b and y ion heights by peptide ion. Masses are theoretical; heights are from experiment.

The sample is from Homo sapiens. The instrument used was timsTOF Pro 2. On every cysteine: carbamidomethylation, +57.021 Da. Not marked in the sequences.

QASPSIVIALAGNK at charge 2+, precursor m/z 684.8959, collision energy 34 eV
261.156;15.2 y2+
287.135;15.2 b3+
318.177;15.2 y3+
389.214;14.6 y4+
471.220;44.3 b5+
502.298;49.4 y5+
573.336;100.0 y6+
686.420;15.2 y7+
785.488;92.4 y8+
867.493;15.2 b9+
898.572;15.2 y9+
985.604;23.4 y10+
1082.657;57.0 y11+
1169.689;41.1 y12+

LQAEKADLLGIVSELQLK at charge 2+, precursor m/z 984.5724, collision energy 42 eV
313.187;63.0 b3+
501.340;22.8 y4+
570.325;100.0 b5+
630.382;23.9 y5+
641.362;80.4 b6+
816.483;21.7 y7+
986.588;25.0 y9+
1152.662;10.9 b11+
1212.756;10.9 y11+

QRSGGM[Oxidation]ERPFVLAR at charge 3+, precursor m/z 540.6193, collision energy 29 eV
486.242;8.6 b5+
494.290;11.2 y8++
567.808;54.3 y9++
596.319;100.0 y10++
605.377;42.2 y5+
624.830;74.1 y11++
631.309;35.4 b11++
987.573;38.8 y8+
1134.609;31.0 y9+

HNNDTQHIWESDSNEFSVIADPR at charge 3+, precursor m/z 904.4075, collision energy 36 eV
272.172;84.5 y2+
424.176;96.5 b7++
458.236;20.7 y4+
480.718;63.8 b8++
573.757;68.9 b9++
670.388;37.9 y6+
739.308;79.3 b12++
757.420;55.2 y7+
1070.951;100.0 b18++
1220.525;20.7 b21++
1234.606;19.0 y11+
1436.665;34.5 y13+

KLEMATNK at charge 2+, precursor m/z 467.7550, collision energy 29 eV
242.186;36.3 b2+
261.156;26.2 y2+
362.203;57.1 y3+
371.229;25.0 b3+
433.241;67.9 y4+
502.269;26.8 b4+
564.281;64.9 y5+
573.307;28.0 b5+
674.354;38.7 b6+
693.324;100.0 y6+
788.397;12.5 b7+
806.408;27.4 y7+

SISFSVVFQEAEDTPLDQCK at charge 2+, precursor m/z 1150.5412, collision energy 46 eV
307.143;41.8 y2+
435.202;65.5 y3+
550.229;69.1 y4+
621.324;76.4 b6+
720.393;20.0 b7+
760.366;58.2 y6+
861.413;20.0 y7+
976.440;69.1 y8+
995.520;72.7 b9+
1105.483;41.8 y9+
1124.562;18.2 b10+
1305.563;100.0 y11+
1433.621;21.8 y12+
1540.717;36.4 b14+
1580.690;18.2 y13+
1679.758;21.8 y14+

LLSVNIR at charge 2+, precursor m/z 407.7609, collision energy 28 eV
288.203;19.0 y2+
314.207;9.2 b3+
402.246;11.1 y3+
501.314;27.9 y4+
588.346;100.0 y5+
701.430;15.6 y6+